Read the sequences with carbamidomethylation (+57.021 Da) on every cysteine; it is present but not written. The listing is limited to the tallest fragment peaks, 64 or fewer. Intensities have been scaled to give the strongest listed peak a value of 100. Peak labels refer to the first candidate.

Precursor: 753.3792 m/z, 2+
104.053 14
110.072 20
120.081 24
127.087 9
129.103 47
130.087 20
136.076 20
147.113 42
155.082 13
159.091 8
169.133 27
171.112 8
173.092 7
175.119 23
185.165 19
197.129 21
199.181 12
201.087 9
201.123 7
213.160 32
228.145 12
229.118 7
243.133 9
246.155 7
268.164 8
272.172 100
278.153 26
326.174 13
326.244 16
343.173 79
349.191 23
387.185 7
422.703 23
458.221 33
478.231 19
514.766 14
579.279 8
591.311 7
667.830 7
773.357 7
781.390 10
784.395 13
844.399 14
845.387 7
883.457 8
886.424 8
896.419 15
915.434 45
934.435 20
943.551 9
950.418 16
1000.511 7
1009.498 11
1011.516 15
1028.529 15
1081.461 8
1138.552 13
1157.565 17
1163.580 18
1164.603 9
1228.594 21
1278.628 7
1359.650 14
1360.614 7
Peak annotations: 147.113 -> y1+ +K, 278.153 -> y2+ +M, 349.191 -> y3+ +A, 478.231 -> y4+ +E, 591.311 -> y5+ +I, 1163.580 -> y11+, 228.145 -> b2+ +RA, 343.173 -> b3+ +N[+0.9840], 773.357 -> b7+, 387.185 -> b7++, 844.399 -> b8+ +A, 422.703 -> b8++, 915.434 -> b9+ +A, 458.221 -> b9++, 1028.529 -> b10+ +I, 514.766 -> b10++, 1157.565 -> b11+ +E, 579.279 -> b11++, 1228.594 -> b12+ +A, 1359.650 -> b13+ +M, 129.103 -> y1-H2O+, 130.087 -> y1-NH3+, 173.092 -> int(EA-CO), 201.087 -> int(EA), 243.133 -> int(IE), 104.053 -> immonium M
Candidate: RAN[+0.9840]GEMLAAIEAMK
Estimated confidence: 0.99
Modified residues: deamidation on N3; Calculated mass: 1504.7378 Da; Share of listed intensity explained: 49%; Bonds covered: 9 of 13; Source protein: Tetratricopeptide repeat protein (MXAN_2541, Q1D9B3); Taxon: Myxococcus xanthus

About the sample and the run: Species sampled: Myxococcus xanthus DK 1622. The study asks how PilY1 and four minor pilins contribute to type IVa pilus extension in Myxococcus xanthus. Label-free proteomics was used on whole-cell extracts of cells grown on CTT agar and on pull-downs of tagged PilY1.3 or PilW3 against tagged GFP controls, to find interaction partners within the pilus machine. Recorded for this sample: strain: DK1622 derivative. Enzyme used for proteolysis: trypsin. The instrument used was Q Exactive.